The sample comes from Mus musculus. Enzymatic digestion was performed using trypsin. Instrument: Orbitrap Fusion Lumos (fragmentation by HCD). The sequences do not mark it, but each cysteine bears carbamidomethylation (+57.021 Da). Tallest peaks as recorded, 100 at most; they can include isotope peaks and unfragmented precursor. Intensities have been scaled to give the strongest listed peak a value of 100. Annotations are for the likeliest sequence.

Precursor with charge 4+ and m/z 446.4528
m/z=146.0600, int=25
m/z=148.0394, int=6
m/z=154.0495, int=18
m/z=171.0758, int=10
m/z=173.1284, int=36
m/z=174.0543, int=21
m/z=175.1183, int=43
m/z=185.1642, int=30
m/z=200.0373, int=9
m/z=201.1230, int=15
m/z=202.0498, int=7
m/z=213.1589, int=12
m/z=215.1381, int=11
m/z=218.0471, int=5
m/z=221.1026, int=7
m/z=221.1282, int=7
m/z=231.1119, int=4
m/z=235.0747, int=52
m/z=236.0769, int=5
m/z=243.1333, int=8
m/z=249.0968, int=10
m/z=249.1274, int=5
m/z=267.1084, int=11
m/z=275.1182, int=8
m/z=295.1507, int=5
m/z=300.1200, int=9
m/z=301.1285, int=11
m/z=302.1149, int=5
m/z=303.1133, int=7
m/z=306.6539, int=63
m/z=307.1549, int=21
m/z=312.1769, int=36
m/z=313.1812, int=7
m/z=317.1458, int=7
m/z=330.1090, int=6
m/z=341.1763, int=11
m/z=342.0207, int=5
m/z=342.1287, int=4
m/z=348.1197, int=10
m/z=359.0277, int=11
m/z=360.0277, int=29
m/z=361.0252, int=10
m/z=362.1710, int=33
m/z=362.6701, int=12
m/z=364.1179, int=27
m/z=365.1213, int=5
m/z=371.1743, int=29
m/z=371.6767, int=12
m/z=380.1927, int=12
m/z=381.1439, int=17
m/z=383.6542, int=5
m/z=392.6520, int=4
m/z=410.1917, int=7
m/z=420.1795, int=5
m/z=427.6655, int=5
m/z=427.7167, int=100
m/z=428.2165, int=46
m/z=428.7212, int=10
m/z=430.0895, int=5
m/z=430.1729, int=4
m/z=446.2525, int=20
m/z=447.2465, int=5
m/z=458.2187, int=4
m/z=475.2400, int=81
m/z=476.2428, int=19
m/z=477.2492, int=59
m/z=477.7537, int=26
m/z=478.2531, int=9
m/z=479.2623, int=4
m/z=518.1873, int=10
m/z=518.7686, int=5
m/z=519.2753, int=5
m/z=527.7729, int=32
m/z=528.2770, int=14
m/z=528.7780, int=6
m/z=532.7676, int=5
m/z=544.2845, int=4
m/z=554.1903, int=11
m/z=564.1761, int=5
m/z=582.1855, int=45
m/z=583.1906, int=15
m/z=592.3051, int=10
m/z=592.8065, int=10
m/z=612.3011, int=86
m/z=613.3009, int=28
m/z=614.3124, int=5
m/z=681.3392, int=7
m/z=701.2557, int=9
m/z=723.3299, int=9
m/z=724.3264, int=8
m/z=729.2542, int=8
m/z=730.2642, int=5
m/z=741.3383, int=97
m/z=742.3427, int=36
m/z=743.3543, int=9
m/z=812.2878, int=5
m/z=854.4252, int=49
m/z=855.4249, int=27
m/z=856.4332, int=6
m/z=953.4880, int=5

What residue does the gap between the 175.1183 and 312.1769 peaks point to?
The difference is 137.0586, which corresponds to histidine (H), residue mass 137.0589.

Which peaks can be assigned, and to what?
y6^2 at 427.72; y5 at 741.34; y4 at 612.30; y3 at 475.24; y4^2 at 306.65; y7^2 at 477.25; b2 at 235.07; y6 at 854.43; y6^2 M+1 at 428.22; b4 at 582.19; y1 at 175.12; TV-28 internal at 173.13; y5 M+1 at 742.34; y2 at 312.18; y5-18^2 at 362.17; y8^2 at 527.77; VI-28 internal at 185.16; y5^2 at 371.17; y4 M+1 at 613.30; b3 at 364.12; y6 M+1 at 855.42; y7^2 M+1 at 477.75; y4^2 M+1 at 307.15; y3 M+1 at 476.24; TV internal at 201.12; b4 M+1 at 583.19; y8^2 M+1 at 528.28; IEH internal at 380.19; y5^2 M+1 at 371.68; y5-18^2 M+1 at 362.67; VI internal at 213.16; EH internal at 267.11; a4 at 554.19; IE-28 internal at 215.14; HY internal at 301.13; b2-64 at 171.08; b4-64 at 518.19; y6^2 M+2 at 428.72; y9-18^2 M+1 at 592.81; EH-18 internal at 249.10; EW(diox) internal at 348.12; y9-18^2 at 592.31; y5-18 at 723.33; b3-64 at 300.12; y7^2 M+2 at 478.25; a5 at 701.26; b5 at 729.25; IE internal at 243.13; y2 M+1 at 313.18; EW(diox)-18 internal at 330.11; y6 M+2 at 856.43; y8^2 M+2 at 528.78; y7 at 953.49; y8-18^2 at 518.77; y2-17 at 295.15; b4-18 at 564.18; b3 M+1 at 365.12; b5 M+1 at 730.26; b2 M+1 at 236.08; b6-18 at 812.29; y8-18^2 M+1 at 519.28; y3-17 at 458.22; EHY internal at 430.17; VIEH internal at 479.26

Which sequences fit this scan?
SM(ox)EW(diox)FTVIEHYHR
P(correct): 0.90

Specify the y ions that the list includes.
y1, y2, y3, y4, y5, y6, y7 and y8.

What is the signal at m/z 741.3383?
You are looking at y5 at m/z 741.3383, which corresponds to the last 5 residues (EHYHR), charge 1+.

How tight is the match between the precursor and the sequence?
The error is -0.6 ppm, given a calculated m/z of 446.4531.

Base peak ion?
m/z 427.7167 is assigned as y6^2, that is, the last 6 residues (IEHYHR), charge 2+.